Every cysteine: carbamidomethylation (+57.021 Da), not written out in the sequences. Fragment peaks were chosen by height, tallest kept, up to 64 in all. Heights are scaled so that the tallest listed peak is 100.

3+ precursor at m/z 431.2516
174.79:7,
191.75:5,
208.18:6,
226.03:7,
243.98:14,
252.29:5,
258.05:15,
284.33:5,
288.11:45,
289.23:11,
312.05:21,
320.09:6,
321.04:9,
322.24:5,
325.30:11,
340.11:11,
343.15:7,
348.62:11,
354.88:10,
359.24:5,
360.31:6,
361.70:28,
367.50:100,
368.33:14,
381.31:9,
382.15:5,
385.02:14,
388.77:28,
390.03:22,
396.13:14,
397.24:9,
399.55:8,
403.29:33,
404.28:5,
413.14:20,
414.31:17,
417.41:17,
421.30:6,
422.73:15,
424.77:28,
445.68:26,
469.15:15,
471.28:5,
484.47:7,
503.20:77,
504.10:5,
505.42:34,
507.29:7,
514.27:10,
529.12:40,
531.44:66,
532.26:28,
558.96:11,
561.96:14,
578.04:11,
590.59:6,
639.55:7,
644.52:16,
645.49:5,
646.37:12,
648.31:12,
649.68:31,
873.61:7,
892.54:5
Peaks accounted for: y2 (288.11), y3 (403.29), y4 (531.44), y5 (644.52), b3 (284.33), b4 (421.30), b6 (648.31), b7++ (381.31), b8++ (445.68), b9++ (503.20), y4-NH3 (514.27), y3 iso1 (404.28), y4 iso1 (532.26), y5 iso1 (645.49)
Peptide candidates:
1. LGLHQVLQDLR - very weak, 30%
2. VIVDFAGSSKLR - very weak, 25%
3. LTM[Oxidation]LNTVSKIR - very weak, 25%
The fragments do not clearly separate these candidates.

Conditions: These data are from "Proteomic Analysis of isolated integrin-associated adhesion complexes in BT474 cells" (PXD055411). The sample was taken from Homo sapiens. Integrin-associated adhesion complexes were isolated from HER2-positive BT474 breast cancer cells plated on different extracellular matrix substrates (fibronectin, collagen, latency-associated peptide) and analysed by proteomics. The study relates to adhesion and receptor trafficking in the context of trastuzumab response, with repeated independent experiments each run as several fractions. Sample details: strain: BT474; material: isolated integrin-associated adhesion complexes. For these measurements the instrument was LTQ FT. Fragment tolerance: 0.5 m/z.